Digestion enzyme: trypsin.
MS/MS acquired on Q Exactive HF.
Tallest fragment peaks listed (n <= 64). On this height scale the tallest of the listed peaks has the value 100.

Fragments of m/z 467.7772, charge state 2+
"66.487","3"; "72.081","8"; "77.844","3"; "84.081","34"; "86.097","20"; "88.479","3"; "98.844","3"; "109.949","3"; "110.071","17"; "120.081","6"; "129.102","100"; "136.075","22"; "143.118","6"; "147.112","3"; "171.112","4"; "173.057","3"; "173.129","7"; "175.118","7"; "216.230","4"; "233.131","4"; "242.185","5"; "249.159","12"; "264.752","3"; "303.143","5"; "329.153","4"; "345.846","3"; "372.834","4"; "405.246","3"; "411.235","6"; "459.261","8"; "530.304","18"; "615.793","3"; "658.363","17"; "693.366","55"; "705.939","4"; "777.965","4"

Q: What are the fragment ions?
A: 693.366 -> y6, 84.081 -> immonium K-NH3, 136.075 -> immonium Y, 86.097 -> immonium L/I, 530.304 -> y5, 459.261 -> y4, 175.118 -> y1, 411.235 -> y7 2+, 242.185 -> b2, 329.153 -> y3-NH3, 405.246 -> b3

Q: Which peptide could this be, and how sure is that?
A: LKYALNGR
Reliability: 99%

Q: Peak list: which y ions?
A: y1, y4, y5, y6 and y7.

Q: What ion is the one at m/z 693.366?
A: It is y6 at m/z 693.366: the last 6 residues (YALNGR), charge 1+.